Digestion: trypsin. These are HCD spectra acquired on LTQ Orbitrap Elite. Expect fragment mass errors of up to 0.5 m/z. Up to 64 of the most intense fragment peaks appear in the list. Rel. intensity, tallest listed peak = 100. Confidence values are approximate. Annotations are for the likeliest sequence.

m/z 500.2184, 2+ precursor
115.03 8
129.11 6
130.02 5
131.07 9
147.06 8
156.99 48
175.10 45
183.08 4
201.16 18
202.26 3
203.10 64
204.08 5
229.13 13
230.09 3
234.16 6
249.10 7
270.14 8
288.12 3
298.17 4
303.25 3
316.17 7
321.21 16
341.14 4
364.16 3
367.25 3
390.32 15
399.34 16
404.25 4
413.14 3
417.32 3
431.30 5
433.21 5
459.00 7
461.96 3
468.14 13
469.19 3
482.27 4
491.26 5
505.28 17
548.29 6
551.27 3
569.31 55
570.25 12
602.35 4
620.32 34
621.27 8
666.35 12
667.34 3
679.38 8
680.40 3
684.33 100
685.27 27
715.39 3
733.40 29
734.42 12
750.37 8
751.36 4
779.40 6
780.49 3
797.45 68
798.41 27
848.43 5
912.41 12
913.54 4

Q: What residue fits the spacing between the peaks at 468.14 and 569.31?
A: It works out to 101.17, which fits threonine (T) (residue mass 101.05).

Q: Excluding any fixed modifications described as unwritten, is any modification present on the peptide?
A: Yes. Reportable: oxidation on M6.

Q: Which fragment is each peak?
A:
* 147.06 = y1
* 234.16 = y2
* 321.21 = y3
* 468.14 = y4
* 569.31 = y5
* 684.33 = y6
* 797.45 = y7
* 399.34 = y7^2+
* 912.41 = y8
* 203.10 = b2
* 316.17 = b3
* 431.30 = b4
* 679.38 = b6
* 129.11 = y1-H2O
* 303.25 = y3-H2O
* 551.27 = y5-H2O
* 666.35 = y6-H2O
* 779.40 = y7-H2O
* 390.32 = y7-H2O^2+
* 298.17 = b3-H2O
* 413.14 = b4-H2O
* 175.10 = a2
* 288.12 = a3
* 491.26 = p-H2O^2+
* 469.19 = y4 13C
* 570.25 = y5 13C
* 680.40 = b6 13C
* 685.27 = y6 13C
* 780.49 = y7-H2O 13C
* 798.41 = y7 13C
* 913.54 = y8 13C

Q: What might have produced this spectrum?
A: SDLDTM(+15.99)SSK, 99%

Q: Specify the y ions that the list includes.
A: y1, y2, y3, y4, y5, y6, y7 and y8.